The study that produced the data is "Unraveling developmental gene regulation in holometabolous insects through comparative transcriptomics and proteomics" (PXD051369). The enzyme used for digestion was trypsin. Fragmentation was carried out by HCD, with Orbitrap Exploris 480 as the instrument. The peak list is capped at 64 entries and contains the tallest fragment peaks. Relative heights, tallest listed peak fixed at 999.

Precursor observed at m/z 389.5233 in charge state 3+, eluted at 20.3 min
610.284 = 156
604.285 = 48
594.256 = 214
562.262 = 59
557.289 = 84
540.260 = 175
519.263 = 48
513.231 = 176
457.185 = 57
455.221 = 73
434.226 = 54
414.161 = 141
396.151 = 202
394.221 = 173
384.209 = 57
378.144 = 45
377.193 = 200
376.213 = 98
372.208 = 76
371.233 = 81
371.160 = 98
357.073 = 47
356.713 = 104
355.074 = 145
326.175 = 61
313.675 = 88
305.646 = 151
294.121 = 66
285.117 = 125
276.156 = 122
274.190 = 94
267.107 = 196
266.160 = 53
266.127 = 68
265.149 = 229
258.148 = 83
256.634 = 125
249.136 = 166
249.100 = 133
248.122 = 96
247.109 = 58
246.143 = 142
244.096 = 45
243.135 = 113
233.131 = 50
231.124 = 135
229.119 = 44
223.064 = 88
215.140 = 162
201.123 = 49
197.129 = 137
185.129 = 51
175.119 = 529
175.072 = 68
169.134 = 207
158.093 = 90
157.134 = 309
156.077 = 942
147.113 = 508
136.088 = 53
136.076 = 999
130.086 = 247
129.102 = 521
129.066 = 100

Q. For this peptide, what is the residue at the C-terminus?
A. Histidine (H).

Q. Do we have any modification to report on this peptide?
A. No modifications to list.

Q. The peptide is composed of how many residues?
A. 9 amino acid residues.

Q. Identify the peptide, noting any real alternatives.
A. KHQYPVEEH (prob. 0.99)

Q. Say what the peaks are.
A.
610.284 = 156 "y5"
604.285 = 48 "n/a"
594.256 = 214 "n/a"
562.262 = 59 "n/a"
557.289 = 84 "b4"
540.260 = 175 "b4-NH3"
519.263 = 48 "n/a"
513.231 = 176 "y4"
457.185 = 57 "n/a"
455.221 = 73 "n/a"
434.226 = 54 "n/a"
414.161 = 141 "y3"
396.151 = 202 "y3-H2O"
394.221 = 173 "b3"
384.209 = 57 "n/a"
378.144 = 45 "n/a"
377.193 = 200 "b3-NH3"
376.213 = 98 "b3-H2O"
372.208 = 76 "n/a"
371.233 = 81 "n/a"
371.160 = 98 "n/a"
357.073 = 47 "n/a"
356.713 = 104 "n/a"
355.074 = 145 "n/a"
326.175 = 61 "n/a"
313.675 = 88 "n/a"
305.646 = 151 "y5^2+"
294.121 = 66 "n/a"
285.117 = 125 "y2"
276.156 = 122 "n/a"
274.190 = 94 "n/a"
267.107 = 196 "y2-H2O"
266.160 = 53 "b2"
266.127 = 68 "n/a"
265.149 = 229 "n/a"
258.148 = 83 "n/a"
256.634 = 125 "n/a"
249.136 = 166 "b2-NH3"
249.100 = 133 "n/a"
248.122 = 96 "n/a"
247.109 = 58 "n/a"
246.143 = 142 "n/a"
244.096 = 45 "n/a"
243.135 = 113 "n/a"
233.131 = 50 "n/a"
231.124 = 135 "n/a"
229.119 = 44 "n/a"
223.064 = 88 "n/a"
215.140 = 162 "n/a"
201.123 = 49 "n/a"
197.129 = 137 "n/a"
185.129 = 51 "n/a"
175.119 = 529 "n/a"
175.072 = 68 "n/a"
169.134 = 207 "n/a"
158.093 = 90 "n/a"
157.134 = 309 "n/a"
156.077 = 942 "y1"
147.113 = 508 "n/a"
136.088 = 53 "n/a"
136.076 = 999 "imm Y"
130.086 = 247 "n/a"
129.102 = 521 "n/a"
129.066 = 100 "n/a"

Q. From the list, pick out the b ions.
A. b2, b3 and b4.

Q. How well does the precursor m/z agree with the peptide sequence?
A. Using the theoretical m/z of 389.5245, one obtains an error of -3.0 ppm.